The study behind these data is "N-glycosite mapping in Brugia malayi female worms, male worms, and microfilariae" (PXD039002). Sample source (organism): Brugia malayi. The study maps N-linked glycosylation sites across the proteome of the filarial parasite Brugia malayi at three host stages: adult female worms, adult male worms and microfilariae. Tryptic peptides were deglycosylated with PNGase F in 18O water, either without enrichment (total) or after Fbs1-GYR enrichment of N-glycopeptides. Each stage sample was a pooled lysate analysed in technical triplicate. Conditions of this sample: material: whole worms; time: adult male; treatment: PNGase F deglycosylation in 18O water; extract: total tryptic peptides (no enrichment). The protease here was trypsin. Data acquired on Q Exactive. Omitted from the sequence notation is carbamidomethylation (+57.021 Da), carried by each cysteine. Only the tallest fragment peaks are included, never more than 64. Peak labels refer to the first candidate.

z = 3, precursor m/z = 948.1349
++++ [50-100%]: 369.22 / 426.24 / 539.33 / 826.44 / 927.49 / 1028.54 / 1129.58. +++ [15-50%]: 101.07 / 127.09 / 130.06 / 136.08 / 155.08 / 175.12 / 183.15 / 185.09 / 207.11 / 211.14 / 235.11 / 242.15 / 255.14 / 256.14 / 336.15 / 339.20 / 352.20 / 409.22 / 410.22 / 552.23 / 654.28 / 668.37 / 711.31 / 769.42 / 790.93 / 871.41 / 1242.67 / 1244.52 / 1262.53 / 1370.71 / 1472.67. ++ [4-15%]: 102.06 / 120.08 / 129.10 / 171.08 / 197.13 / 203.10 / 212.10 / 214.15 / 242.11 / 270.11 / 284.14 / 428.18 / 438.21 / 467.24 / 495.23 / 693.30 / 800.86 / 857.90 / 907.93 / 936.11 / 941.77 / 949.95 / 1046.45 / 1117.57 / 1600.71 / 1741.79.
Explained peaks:
imm. Q 101.07
imm. E 102.06
int(GP-28) 127.09
imm. Y 136.08
int(GP) 155.08
y1 175.12
int(PI-28) 183.15
int(TT-18) 185.09
int(TT) 203.10
a2 207.11
int(PI) 211.14
int(GPG) 212.10
int(IQ-28) 214.15
b2 235.11
int(IQ) 242.15
y2-17 255.14
int(PW-28) 256.14
int(PW) 284.14
b3 336.15
int(PIQ) 339.20
y3-17 352.20
y3 369.22
y4-17 409.22
y4 426.24
int(PGPW) 438.21
y5 539.33
b5 552.23
int(PGPWSE) 654.28
y6 668.37
y7 769.42
y15^2 790.93
y8 826.44
y9 927.49
y10 1028.54
b10 1046.45
y21^2 1117.57
y11 1129.58
y12 1242.67
b12-18 1244.52
b12 1262.53
y13 1370.71
b14 1472.67
b15 1600.71
Best hit: AYTSEGPGPWSEPIQITTTGTELGPPR
ID confidence: 99%
Mods: none
Chemical formula: C126H192N32O43
Mass error: +0.3 ppm
Cleavages seen: 18 of 26
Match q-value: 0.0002
From protein: Fibronectin type III domain containing protein (Bm4801, A0A4E9F3V9)
Residues: 3213-3239
Species: Brugia malayi
Observed mass: 2841.383 Da
Order taken from the database: A1-Y2, S4-E5, P7-W10, S11-E12, P13-I14